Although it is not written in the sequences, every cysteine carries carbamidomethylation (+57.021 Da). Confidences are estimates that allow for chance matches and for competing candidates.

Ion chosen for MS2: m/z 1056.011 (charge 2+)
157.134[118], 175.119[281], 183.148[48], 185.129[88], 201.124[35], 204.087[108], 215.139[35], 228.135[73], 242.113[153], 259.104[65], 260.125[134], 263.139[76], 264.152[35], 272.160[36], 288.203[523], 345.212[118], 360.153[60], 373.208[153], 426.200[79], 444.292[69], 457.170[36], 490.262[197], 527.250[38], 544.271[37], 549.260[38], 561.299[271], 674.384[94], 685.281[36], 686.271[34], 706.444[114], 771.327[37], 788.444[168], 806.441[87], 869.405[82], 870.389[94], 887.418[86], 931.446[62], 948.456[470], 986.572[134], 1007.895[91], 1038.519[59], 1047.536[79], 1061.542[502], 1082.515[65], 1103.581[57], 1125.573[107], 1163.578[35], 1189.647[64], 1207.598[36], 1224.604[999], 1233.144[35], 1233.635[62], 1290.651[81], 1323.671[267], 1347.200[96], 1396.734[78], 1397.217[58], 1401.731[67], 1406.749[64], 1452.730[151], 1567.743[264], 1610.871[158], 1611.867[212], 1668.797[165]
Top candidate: ALSGNTDEVYLCNLASDIR
Probability: 0.99
Other candidates: none found
Formula: C88H143N25O33S | Calculated monoisotopic mass: 2110.0001 Da | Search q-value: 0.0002 | Observed mass: 2110.007 Da | Order taken from the database: A1-L2, G4-N5, C12-N13, S16-D17
Assignments: [(175.119, "y1"), (288.203, "y2"), (490.262, "y4"), (561.299, "y5"), (674.384, "y6"), (948.456, "y8"), (1061.542, "y9"), (1224.604, "y10"), (1323.671, "y11"), (1452.730, "y12"), (1567.743, "y13"), (1668.797, "y14"), (185.129, "b2"), (272.160, "b3"), (544.271, "b6"), (887.418, "b9"), (426.200, "b5-17"), (527.250, "b6-17"), (869.405, "b9-18"), (870.389, "b9-17"), (157.134, "a2"), (201.124, "int(LS)"), (228.135, "int(NL)"), (259.104, "int(SGN)"), (263.139, "int(VY)"), (360.153, "int(SGNT)")]

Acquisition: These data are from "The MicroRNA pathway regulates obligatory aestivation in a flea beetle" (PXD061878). Sample source (organism): Psylliodes chrysocephalus. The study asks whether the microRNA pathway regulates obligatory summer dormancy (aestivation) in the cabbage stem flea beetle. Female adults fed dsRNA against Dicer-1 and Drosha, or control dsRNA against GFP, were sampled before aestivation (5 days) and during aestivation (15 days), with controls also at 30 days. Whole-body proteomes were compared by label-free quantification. Recorded for this sample: material: whole body, adult females (pool of 4). Digestion enzyme: trypsin. Instrument used: Q Exactive. Fragmentation used: HCD.